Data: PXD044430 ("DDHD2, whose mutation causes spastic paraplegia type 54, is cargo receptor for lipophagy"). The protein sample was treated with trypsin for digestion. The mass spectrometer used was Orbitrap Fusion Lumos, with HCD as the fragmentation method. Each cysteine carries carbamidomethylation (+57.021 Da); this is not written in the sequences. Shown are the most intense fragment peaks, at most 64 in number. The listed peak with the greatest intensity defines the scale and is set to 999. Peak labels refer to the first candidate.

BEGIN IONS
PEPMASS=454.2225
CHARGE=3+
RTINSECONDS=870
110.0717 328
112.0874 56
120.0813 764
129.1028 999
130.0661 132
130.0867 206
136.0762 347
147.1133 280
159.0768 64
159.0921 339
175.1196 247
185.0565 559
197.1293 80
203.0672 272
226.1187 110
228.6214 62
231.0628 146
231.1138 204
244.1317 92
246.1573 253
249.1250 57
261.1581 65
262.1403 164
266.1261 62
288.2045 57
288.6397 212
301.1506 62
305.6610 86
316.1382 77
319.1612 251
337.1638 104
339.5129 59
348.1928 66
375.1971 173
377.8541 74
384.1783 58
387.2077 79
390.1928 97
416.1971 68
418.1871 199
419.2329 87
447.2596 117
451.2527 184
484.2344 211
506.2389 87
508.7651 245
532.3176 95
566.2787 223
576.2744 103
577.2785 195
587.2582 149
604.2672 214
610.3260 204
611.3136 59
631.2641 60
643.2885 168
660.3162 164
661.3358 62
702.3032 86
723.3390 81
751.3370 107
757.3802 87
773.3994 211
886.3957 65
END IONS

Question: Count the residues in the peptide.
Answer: Length: 10 residues.

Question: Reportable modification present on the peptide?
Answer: No modification to report.

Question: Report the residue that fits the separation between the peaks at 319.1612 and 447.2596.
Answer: The distance between the peaks is 128.0984, which fits the residue mass of lysine (K), 128.0950.

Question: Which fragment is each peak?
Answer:
| m/z | ion |
|---|---|
| 147.11 | y1 |
| 262.14 | y2 |
| 319.16 | y3 |
| 447.26 | y4 |
| 610.33 | y5 |
| 305.66 | y5++ |
| 418.19 | b3 |
| 604.27 | b4 |
| 751.34 | b5 |
| 129.10 | y1-H2O |
| 130.09 | y1-NH3 |
| 244.13 | y2-H2O |
| 301.15 | y3-H2O |
| 390.19 | a3 |
| 576.27 | a4 |
| 723.34 | a5 |
| 112.09 | imm. R-NH3 |
| 120.08 | imm. F |
| 136.08 | imm. Y |
| 159.09 | imm. W |

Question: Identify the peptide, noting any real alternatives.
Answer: RCTWFYKGDK, confident

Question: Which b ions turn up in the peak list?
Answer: b3, b4 and b5.